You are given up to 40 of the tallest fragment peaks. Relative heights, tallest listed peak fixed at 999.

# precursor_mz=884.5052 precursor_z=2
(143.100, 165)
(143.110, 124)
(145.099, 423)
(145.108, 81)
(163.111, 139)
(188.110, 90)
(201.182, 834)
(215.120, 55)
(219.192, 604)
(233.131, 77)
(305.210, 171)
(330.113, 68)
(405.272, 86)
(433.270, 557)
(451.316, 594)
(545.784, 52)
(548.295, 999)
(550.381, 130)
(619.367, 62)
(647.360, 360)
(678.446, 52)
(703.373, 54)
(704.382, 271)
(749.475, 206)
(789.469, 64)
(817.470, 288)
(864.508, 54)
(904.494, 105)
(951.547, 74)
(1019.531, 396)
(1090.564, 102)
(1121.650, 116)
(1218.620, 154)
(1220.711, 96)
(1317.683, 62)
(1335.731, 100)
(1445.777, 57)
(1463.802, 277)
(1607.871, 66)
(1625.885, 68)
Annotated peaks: [(451.32, "y1+ +K[iTRAQ8plex]"), (550.38, "y2+ +V"), (678.45, "y3+ +Q"), (749.48, "y4+ +A"), (864.51, "y5+ +D"), (951.55, "y6+ +S"), (1121.65, "y8+ +GL"), (1220.71, "y9+ +V"), (1335.73, "y10+ +D"), (433.27, "b1+ +[iTRAQ8plex]-Q"), (548.30, "b2+ +D"), (647.36, "b3+ +V"), (704.38, "b4+ +G"), (817.47, "b5+ +L"), (904.49, "b6+ +S"), (1019.53, "b7+ +D"), (1090.56, "b8+ +A"), (1218.62, "b9+ +Q"), (1317.68, "b10+ +V"), (405.27, "a1+"), (619.37, "a3+"), (789.47, "a5+"), (305.21, "cleaved tag")]
Ranked matches:
#1 [iTRAQ8plex]-QDVGLSDAQVK[iTRAQ8plex] - 99%
Modifications: an iTRAQ 8-plex tag on the N-terminus and an iTRAQ 8-plex tag on K11 | Molecular formula: C62[13C]14H130N20[15N]2O25 | Intensity explained: 61% | Backbone bonds with an ion: 10 of 10 | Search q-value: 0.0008 | Precursor neutral mass: 1766.996 Da

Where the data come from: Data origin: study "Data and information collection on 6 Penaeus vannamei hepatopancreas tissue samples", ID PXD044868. Source organism: Penaeus vannamei. Recorded for this sample: material: hepatopancreas; treatment: white spot syndrome virus infection; time: 12 h post infection. The sample was digested using trypsin. Mass spectrometer used: Q Exactive HF.